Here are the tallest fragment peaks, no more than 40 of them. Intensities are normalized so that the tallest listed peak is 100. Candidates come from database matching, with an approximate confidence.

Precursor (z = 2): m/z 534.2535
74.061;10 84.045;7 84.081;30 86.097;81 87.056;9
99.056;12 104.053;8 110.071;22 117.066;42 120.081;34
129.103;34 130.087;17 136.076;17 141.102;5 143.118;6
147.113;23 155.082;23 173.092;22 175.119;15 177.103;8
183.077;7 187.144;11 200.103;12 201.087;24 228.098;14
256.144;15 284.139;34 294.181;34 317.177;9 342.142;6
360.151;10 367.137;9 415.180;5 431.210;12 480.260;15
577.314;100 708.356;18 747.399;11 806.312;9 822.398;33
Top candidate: (cam)-STNMPWFK, probability 75%; other, probability 25%
What each peak is:
m/z 147.113: y1
m/z 294.181: y2
m/z 480.260: y3
m/z 577.314: y4
m/z 708.356: y5
m/z 822.398: y6
m/z 360.151: b3
m/z 129.103: y1-H2O
m/z 130.087: y1-NH3
m/z 228.098: b2-H2O
m/z 342.142: b3-H2O
m/z 117.066: a1
m/z 256.144: internal PW-CO
m/z 284.139: internal PW
m/z 415.180: internal MPW
m/z 431.210: internal PWF
m/z 74.061: imm T
m/z 84.081: imm K-NH3
m/z 87.056: imm N
m/z 104.053: imm M
m/z 120.081: imm F

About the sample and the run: The sample derives from Schistosoma mansoni. Sample conditions: material: esophageal fragment; time: adult, 45 days after mouse infection. Digestion of the proteins employed trypsin.